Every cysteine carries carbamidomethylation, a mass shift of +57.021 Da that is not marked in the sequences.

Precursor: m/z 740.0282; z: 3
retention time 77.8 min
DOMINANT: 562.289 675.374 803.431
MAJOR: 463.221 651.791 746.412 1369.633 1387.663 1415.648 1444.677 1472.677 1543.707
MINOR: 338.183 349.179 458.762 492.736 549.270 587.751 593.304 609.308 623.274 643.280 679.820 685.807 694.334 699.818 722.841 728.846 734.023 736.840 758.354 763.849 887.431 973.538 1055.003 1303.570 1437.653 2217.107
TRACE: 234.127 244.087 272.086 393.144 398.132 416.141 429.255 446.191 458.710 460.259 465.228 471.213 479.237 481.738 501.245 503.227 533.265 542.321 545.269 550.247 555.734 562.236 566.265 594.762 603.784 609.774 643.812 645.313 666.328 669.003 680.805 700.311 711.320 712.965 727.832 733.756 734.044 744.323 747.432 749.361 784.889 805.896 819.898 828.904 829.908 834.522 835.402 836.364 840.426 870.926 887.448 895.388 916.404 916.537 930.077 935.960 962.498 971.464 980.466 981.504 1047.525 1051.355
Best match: GADLVHFFNEDGLGAIVNSSR, confident, 99%
Modifications: none | Calculated monoisotopic mass: 2217.0814 Da | Precursor mass error: -8.4 ppm | Backbone bonds with an ion: 11 of 20 | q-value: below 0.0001 | Neutral mass: 2217.063 Da
Peak assignments:
| m/z | ion |
|---|---|
| 349.179 | y3 |
| 416.141 | int NEDG |
| 446.191 | y4-NH3 |
| 458.762 | y9²⁺ |
| 463.221 | y4 |
| 492.736 | b9-NH3²⁺ |
| 501.245 | b9²⁺ |
| 545.269 | y5-NH3 |
| 562.289 | y5 |
| 593.304 | b6 |
| 609.308 | y12²⁺ |
| 623.274 | b11²⁺ |
| 643.280 | b12-NH3²⁺ |
| 651.791 | b12²⁺ |
| 666.328 | y13²⁺ |
| 675.374 | y6 |
| 699.818 | b13-NH3²⁺ |
| 727.832 | b14-H2O²⁺ |
| 734.023 | p-H2O³⁺ |
| 736.840 | b14²⁺ |
| 746.412 | y7 |
| 763.849 | b15-NH3²⁺ |
| 803.431 | y8 |
| 819.898 | b16-H2O²⁺ |
| 828.904 | b16²⁺ |
| 887.448 | b8 |
| 973.538 | y10 |
| 1387.663 | a13 |
| 1415.648 | b13 |
| 1444.677 | a14 |
| 1472.677 | b14 |
| 1543.707 | b15 |

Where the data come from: The proteins underwent trypsin digestion.